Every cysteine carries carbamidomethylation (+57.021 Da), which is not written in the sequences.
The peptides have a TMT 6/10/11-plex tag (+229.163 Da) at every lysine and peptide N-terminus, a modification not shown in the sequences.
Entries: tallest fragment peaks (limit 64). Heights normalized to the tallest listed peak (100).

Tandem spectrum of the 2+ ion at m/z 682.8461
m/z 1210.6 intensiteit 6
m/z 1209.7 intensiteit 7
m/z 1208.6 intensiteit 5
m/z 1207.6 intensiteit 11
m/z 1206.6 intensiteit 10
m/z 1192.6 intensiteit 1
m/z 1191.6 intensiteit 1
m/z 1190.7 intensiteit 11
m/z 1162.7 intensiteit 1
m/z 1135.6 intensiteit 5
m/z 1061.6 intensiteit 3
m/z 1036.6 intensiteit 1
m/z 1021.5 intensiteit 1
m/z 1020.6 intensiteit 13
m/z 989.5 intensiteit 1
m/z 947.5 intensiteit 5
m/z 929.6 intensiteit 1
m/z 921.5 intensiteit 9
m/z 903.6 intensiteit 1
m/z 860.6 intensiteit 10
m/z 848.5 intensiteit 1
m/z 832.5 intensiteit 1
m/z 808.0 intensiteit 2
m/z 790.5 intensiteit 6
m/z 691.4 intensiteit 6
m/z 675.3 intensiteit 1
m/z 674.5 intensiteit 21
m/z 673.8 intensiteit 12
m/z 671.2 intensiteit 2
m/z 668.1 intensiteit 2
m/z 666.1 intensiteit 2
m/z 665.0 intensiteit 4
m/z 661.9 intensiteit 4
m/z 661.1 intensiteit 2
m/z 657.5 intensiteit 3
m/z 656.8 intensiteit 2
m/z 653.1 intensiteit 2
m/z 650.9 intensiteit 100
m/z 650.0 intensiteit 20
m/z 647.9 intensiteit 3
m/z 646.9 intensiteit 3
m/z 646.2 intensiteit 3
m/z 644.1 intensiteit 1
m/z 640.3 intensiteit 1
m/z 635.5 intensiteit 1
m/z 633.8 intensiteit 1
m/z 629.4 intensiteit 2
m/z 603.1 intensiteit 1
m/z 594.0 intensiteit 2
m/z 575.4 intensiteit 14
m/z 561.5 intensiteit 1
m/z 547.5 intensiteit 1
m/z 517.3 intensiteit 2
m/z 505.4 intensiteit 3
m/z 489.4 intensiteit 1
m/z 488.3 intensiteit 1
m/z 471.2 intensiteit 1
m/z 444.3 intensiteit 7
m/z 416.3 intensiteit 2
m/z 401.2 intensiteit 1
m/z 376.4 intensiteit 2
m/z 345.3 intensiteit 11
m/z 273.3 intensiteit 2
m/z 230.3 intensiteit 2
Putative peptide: DVMVWSNER (firm)
Mods: only the fixed ones
Intensity explained: 31%
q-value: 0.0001
Source protein: Liprin-alpha-3 (PPFIA3, O75145)
Protein positions: 1037-1045
Taxon: Homo sapiens
Observed mass: 1363.678 Da
Ions assigned: 505.4 is y(4)+; 691.4 is y(5)+; 790.5 is y(6)+; 921.5 is y(7)+; 1020.6 is y(8)+; 345.3 is b(1)+; 444.3 is b(2)+; 575.4 is b(3)+; 860.6 is b(5)+; 947.5 is b(6)+; 1061.6 is b(7)+; 1190.7 is b(8)+; 416.3 is a(2)+; 673.8 is prec-H2O++; 1021.5 is y(8)+ isotope; 1191.6 is b(8)+ isotope

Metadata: Species: Homo sapiens. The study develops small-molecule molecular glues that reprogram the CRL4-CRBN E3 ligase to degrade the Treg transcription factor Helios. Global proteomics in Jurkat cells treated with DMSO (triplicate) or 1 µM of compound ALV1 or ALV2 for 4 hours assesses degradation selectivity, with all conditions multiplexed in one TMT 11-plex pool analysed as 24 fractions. Digestion: trypsin. Note that the data were acquired on Orbitrap Fusion Lumos with CID fragmentation. MS2 resolution: low (0.5 m/z tolerance).